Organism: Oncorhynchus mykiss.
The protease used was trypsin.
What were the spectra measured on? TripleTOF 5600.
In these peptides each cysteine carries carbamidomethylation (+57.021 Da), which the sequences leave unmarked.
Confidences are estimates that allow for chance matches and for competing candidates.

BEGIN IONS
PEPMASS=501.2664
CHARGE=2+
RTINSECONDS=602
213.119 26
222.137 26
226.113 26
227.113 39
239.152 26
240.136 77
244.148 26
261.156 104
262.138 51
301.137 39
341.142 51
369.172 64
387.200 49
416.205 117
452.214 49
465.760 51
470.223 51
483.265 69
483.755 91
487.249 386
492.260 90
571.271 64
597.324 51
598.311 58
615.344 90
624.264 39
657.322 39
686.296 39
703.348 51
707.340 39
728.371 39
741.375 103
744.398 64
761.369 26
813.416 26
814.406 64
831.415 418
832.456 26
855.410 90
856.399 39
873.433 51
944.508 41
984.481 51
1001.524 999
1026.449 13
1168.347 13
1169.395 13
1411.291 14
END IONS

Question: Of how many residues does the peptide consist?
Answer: A total of 9 residues.

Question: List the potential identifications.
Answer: GLSEKPENK
Est. probability: 99%

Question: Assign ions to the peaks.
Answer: y(2) 261.16, y(4) 487.25, y(5) 615.34, y(6) 744.40, y(7) 831.42, y(8) 944.51, b(7) 741.38, b(8) 855.41, y(4)-NH3 470.22, y(5)-H2O 597.32, y(5)-NH3 598.31, y(7)-H2O 813.42, y(7)-NH3 814.41, b(3)-H2O 240.14, b(4)-H2O 369.17, parent-H2O 2+ 492.26, parent 1001.52, int PEN 341.14

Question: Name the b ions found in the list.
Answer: b7 and b8.

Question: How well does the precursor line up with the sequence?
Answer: m/z calculated: 501.2667. Resulting error: -0.7 ppm.

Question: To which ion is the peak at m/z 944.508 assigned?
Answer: The peak at m/z 944.508 is the ion y(8), which here means the last 8 residues (LSEKPENK), charge 1+.

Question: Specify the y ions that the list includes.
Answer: y2, y4, y5, y6, y7 and y8.